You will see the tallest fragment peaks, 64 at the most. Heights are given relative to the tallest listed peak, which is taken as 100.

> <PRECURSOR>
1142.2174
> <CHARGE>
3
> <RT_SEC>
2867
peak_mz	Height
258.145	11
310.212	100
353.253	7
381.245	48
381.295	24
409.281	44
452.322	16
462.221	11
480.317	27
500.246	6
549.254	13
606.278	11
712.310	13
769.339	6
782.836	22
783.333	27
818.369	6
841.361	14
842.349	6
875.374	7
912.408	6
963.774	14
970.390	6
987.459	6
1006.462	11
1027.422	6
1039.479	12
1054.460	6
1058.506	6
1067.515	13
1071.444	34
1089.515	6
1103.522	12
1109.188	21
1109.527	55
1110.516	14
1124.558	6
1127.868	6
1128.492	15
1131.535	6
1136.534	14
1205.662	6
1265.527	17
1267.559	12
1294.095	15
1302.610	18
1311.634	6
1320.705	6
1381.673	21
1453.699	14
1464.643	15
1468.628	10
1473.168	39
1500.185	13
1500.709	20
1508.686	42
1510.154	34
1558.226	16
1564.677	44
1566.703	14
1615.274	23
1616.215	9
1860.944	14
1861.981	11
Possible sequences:
* VPLVAPEDLRDDIIENAPTTH(cam)TEEYSGEEK [70%]
Peak annotations: 310.212 b3+, 409.281 b4+, 1564.677 y13+, 1508.686 y26++, 1473.168 y25++, 1071.444 y9+, 480.317 b5+, 783.333 y13++ M+1, 782.836 y13++, 1302.610 y22++, 1265.527 y10+, 1558.226 y27++, 452.322 a5+, 1464.643 y25-NH3++, 1294.095 y22-NH3++, 1136.534 p-NH3+++, 1860.944 b17+, 841.361 y7+, 1110.516 y19++, 549.254 y5+, 712.310 y6+, 1500.185 y26-NH3++, 258.145 y2-H2O+, 462.221 y4+, 875.374 y15++, 987.459 y17-H2O++, 1320.705 b12+, 818.369 y14++, 970.390 y8+, 500.246 DLRD internal, 1205.662 b11+

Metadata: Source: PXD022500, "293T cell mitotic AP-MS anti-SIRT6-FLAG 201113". Derived from Homo sapiens. The sample was digested using trypsin. Peptides were fragmented with HCD and the spectra were recorded on Q Exactive HF.